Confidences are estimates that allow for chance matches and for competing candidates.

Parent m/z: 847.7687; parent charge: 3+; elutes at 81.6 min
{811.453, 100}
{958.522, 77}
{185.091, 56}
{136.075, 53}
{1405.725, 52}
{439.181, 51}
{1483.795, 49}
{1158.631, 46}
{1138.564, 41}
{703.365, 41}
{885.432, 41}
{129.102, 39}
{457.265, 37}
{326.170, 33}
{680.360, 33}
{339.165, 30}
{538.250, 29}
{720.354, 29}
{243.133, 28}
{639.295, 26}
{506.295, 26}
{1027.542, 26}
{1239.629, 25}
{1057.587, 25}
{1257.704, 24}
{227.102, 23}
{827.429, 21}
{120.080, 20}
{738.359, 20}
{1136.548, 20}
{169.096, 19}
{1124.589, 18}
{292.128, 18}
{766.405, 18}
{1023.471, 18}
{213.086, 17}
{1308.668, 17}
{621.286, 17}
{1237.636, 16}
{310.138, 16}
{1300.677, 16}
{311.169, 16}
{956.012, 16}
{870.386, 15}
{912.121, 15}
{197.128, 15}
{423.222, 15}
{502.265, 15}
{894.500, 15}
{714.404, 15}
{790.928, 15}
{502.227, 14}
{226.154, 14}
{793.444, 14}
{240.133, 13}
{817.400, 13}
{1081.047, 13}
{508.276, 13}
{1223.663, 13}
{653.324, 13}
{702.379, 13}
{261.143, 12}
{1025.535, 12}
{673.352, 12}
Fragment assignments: 653.324 y5; 766.405 y6; 894.500 y7; 1138.564 y9; 1237.636 y10; 1308.668 y11; 1405.725 y12; 703.365 y12^2; 956.012 y16^2; 339.165 b3; 502.227 b4; 1023.471 b8; 1136.548 b9; 311.169 a3; 506.295 KTYL internal; 136.075 immonium Y
Peptide matches:
1) [-17.0265]-QNLYEKTYLPAVDEKLRDLYS: 99%
PTMs: cyclisation to pyroglutamate on the N-terminus; Elemental formula: C116H177N27O37; Calculated monoisotopic mass: 2540.2799 Da; Share of listed intensity explained: 25%; Cleavages seen: 11 of 20; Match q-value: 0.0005; Protein: Apolipoprotein C-II (APOC2, P02655); Position in protein: 56-76; Taxon: Homo sapiens; Measured neutral mass: 2540.284 Da; Stretches of unproven order: Q1-L3, K6-Y8, D13-E14, R17-S21
Further peaks fit a co-eluting peptide: DPPEVTVFPKEPVEL, 2+, precursor 848.45. Ions: 213.086 b2; 261.143 y2; 310.138 b3; 439.181 b4; 457.265 y4; 538.250 b5; 639.295 b6; 714.404 y6; 738.359 b7; 811.453 y7; 885.432 b8; 958.522 y8; 1057.587 y9; 1158.631 y10; 1257.704 y11; 1483.795 y13

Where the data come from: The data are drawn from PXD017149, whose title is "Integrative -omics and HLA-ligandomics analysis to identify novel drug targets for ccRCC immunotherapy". Species of origin: Homo sapiens. Experimental condition: material: tumor tissue; clinical group: clear cell renal cell carcinoma; extract: HLA class II peptides (Tü39 and L243 immunoprecipitation). Keep in mind that nobody digested this sample with a protease before measuring it. Mass spectrometer: LTQ Orbitrap. Fragmentation method: HCD.